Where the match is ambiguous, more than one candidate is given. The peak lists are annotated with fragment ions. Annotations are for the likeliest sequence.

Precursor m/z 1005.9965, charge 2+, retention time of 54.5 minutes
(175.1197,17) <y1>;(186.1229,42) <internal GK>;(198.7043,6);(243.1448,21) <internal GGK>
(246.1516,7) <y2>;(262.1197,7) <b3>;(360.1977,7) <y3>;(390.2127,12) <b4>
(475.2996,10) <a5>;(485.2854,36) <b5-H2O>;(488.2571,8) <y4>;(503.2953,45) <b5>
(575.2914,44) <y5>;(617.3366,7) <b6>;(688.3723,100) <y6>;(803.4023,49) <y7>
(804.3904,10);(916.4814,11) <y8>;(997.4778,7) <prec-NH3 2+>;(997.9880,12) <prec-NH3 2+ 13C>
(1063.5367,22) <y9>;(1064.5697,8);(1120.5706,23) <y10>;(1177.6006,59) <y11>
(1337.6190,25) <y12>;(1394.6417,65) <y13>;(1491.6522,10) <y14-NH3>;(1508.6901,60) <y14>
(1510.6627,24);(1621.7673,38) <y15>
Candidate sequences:
#1 FGGKLNGC[Carbamidomethyl]GGFIDISQNAR (0.99)
Modifications: carbamidomethylation on C8; Formula: C86H135N27O27S; Monoisotopic mass: 2009.9741 Da; Error: +2.1 ppm; Matched intensity: 94%; Protein match: Propionate CoA-transferase (SAMN04488557_2737, A0A1I7NQ60); Measured neutral mass: 2009.978 Da; Order not shown by the fragments: F1-G3

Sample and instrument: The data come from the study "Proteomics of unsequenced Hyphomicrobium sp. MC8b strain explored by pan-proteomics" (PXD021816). Organism of origin: Hyphomicrobium sp. MC8b. The enzyme used for digestion was trypsin. Acquisition instrument: Q Exactive HF.